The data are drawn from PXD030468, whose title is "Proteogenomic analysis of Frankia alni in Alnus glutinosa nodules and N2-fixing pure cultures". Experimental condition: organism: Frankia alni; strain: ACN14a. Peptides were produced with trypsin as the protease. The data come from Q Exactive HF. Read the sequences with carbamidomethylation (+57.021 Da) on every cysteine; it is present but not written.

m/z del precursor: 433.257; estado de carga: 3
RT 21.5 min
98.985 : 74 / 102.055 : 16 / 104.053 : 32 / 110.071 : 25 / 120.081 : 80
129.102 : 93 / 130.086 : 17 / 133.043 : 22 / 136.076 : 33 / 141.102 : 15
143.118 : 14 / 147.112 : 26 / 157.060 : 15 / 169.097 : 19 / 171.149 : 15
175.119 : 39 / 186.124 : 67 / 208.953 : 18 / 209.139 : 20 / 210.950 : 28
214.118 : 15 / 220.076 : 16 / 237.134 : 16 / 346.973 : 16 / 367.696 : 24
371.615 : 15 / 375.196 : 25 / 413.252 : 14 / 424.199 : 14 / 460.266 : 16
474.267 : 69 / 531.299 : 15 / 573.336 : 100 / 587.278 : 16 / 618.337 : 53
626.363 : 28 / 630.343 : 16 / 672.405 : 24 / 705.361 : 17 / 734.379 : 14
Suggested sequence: NVGKQVVVVARE (0.90)
Modified residues: none
Chemical formula: C56H100N18O17
Monoisotopic mass: 1296.7514 Da
Matched intensity: 30%
Cleavages seen: 5 of 11
Annotated peaks: 375.196 -> y3 | 474.267 -> y4 | 573.336 -> y5 | 672.405 -> y6 | 214.118 -> b2 | 626.363 -> b6 | 186.124 -> a2 | 413.252 -> int(VGKQ) | 102.055 -> immonium E